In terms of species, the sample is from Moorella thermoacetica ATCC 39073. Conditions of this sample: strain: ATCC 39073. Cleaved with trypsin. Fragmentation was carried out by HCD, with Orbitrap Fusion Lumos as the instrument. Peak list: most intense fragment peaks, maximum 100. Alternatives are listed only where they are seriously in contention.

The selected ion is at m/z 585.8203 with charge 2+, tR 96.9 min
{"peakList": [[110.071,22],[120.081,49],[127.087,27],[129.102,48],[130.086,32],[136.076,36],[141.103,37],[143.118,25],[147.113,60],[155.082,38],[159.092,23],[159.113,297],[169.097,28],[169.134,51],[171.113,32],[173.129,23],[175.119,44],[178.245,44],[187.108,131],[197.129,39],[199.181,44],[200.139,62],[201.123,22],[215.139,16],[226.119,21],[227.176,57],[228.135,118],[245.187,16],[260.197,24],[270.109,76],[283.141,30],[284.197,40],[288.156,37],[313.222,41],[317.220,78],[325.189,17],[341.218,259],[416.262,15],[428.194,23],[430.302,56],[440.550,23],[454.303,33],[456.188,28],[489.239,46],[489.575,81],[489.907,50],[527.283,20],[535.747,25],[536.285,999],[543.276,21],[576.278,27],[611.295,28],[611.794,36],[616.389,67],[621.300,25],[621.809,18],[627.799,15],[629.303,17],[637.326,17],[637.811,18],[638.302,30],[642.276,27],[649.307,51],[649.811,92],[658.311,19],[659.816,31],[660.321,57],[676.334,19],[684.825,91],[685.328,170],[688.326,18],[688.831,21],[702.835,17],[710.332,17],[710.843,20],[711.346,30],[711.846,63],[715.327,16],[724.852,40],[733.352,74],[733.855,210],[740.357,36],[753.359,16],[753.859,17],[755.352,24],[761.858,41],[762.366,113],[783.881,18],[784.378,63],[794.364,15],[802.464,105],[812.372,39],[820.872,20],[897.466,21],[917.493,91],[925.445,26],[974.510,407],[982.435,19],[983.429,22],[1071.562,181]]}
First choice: VPGDWWLGLK
Confidence: 0.99
Formula: C58H83N13O13 | Calculated mass: 1169.6233 Da | Matched intensity: 40% | Bonds covered: 9 of 9 | Neutral mass: 1169.626 Da | Order not shown by the fragments: none
Explained peaks: 129.10 (y1-H2O), 130.09 (y1-NH3), 147.11 (y1), 159.09 (imm W), 169.13 (a2), 197.13 (b2), 260.20 (y2), 270.11 (int PGD), 284.20 (int LGL), 317.22 (y3), 430.30 (y4), 456.19 (int PGDW), 527.28 (y9-H2O^2+), 536.29 (y9^2+), 543.28 (int WWLG), 616.39 (y5), 755.35 (int PGDWWL), 802.46 (y6), 917.49 (y7), 974.51 (y8), 1071.56 (y9)